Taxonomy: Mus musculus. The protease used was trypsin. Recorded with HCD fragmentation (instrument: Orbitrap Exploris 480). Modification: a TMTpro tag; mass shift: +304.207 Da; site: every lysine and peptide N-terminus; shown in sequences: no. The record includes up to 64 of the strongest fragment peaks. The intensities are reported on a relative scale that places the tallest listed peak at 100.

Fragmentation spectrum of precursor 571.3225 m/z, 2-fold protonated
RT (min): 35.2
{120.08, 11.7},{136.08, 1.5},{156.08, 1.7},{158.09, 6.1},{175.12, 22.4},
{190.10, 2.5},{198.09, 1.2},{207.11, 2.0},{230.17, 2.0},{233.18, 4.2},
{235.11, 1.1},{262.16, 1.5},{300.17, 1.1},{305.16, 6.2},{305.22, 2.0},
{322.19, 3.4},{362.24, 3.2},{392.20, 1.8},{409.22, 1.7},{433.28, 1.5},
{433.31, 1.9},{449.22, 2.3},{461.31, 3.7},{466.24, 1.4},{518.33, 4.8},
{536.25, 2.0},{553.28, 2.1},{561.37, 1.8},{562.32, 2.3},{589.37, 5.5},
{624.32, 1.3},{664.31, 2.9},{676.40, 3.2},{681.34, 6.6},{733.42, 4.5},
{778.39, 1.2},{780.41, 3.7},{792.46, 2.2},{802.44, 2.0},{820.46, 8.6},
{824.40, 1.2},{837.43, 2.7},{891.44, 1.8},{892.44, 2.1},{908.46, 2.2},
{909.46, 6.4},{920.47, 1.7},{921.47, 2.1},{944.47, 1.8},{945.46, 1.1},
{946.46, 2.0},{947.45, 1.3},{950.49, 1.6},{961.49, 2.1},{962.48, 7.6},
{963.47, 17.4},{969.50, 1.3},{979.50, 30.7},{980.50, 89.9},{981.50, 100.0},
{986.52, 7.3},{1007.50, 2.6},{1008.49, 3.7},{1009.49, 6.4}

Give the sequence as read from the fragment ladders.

With m/z 571.3225 and charge 2+, the precursor has a neutral mass of 1140.630 Da.

y series, C-terminal residue first, counted from water plus a proton (19.018):
y1 175.12: +156.10 = R
y2 322.19: +147.07 = F
y3 409.22: +87.03 = S
y4 466.24: +57.02 = G
y5 553.28: +87.04 = S
y6 624.32: +71.04 = A
y7 681.34: +57.02 = G
y8 780.41: +99.07 = V
What is left from the last y ion to MH+: 361.23 = G with the terminal +304.21

b series, read from the N-terminus, beginning at a proton (1.007):
b1 362.24: +361.23 = G with the terminal +304.21
b2 461.31: +99.07 = V
b3 518.33: +57.02 = G
b4 589.37: +71.04 = A
b5 676.40: +87.03 = S
b6 733.42: +57.02 = G
b7 820.46: +87.04 = S
Remaining mass between the last b ion and MH+ - H2O: 303.17 = a gap that could be F + R

GVGASGSFR, calculated mass 1140.621 Da, is the peptide that was matched.

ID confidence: confident, 99%
Peak identities: imm(F) = 120.08 | y1-NH3 = 158.09 | y1 = 175.12 | y2-NH3 = 305.16 | intact tag = 305.22 | y2 = 322.19 | b1 = 362.24 | y3-NH3 = 392.20 | y3 = 409.22 | a2 = 433.31 | y4-NH3 = 449.22 | b2 = 461.31 | y4 = 466.24 | b3 = 518.33 | y5-NH3 = 536.25 | y5 = 553.28 | a4 = 561.37 | parent-H2O^2 = 562.32 | b4 = 589.37 | y6 = 624.32 | y7-NH3 = 664.31 | b5 = 676.40 | y7 = 681.34 | b6 = 733.42 | y8 = 780.41 | a7 = 792.46 | b7-H2O = 802.44 | b7 = 820.46